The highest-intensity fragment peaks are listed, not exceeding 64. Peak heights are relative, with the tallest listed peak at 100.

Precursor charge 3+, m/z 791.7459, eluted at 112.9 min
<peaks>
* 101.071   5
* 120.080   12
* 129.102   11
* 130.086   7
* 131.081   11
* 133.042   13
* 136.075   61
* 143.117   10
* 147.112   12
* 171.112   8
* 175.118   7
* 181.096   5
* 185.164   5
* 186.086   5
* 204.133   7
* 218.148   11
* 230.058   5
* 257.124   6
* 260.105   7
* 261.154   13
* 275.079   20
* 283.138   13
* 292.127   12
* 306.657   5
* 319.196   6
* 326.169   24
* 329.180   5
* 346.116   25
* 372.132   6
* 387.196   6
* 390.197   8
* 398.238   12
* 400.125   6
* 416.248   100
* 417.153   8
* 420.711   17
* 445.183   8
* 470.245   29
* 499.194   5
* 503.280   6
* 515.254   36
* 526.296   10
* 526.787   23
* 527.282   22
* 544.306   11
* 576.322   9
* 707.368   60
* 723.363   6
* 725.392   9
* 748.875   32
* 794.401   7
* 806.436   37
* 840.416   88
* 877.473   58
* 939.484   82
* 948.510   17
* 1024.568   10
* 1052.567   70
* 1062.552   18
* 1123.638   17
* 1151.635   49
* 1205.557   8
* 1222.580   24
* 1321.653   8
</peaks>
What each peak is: 147.112 = y1 +K, 218.148 = y2 +A, 319.196 = y3 +T, 416.248 = y4 +P, 544.306 = y5 +Q, 707.368 = y6 +Y, 806.436 = y7 +V, 877.473 = y8 +A, 948.510 = y9 +A, 1062.552 = y10 +N, 1222.580 = y11 +C[+57.0215], 1321.653 = y12 +V, 387.196 = b3 +RTE, 515.254 = b4 +Q, 306.657 = b5 2+ +P, 725.392 = b6 +L, 840.416 = b7 +D, 420.711 = b7 2+, 939.484 = b8 +V, 470.245 = b8 2+, 1052.567 = b9 +L, 526.787 = b9 2+, 1151.635 = b10 +V, 576.322 = b10 2+, 748.875 = b13 2+ +C[+57.0215]NA, 129.102 = y1-H2O, 130.086 = y1-NH3, 398.238 = y4-H2O, 526.296 = y5-H2O, 527.282 = y5-NH3, 1205.557 = y11-NH3, 1024.568 = a9, 1123.638 = a10, 143.117 = int(AV-CO), 171.112 = int(AV), 186.086 = int(NA), 257.124 = int(NAA), 260.105 = int(VC[+57.0215]), 275.079 = int(C[+57.0215]N), 292.127 = int(YQ), 326.169 = int(PLD), 346.116 = int(C[+57.0215]NA), 417.153 = int(C[+57.0215]NAA), 445.183 = int(VC[+57.0215]NA), 101.071 = Imm-Q, 133.042 = Imm-C(cam), 136.075 = Imm-Y
Proposed sequence: RTEQPLDVLVC[+57.0215]NAAVYQPTAK, very strong
Calculated mass: 2372.2158 Da; Precursor error: +0.0 ppm; Bond coverage: 18 of 20; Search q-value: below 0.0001

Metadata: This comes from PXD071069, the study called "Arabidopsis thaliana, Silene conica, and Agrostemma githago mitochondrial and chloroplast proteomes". Peptides were produced with trypsin as the protease. The measurements used Q Exactive HF as the mass spectrometer and HCD for fragmentation.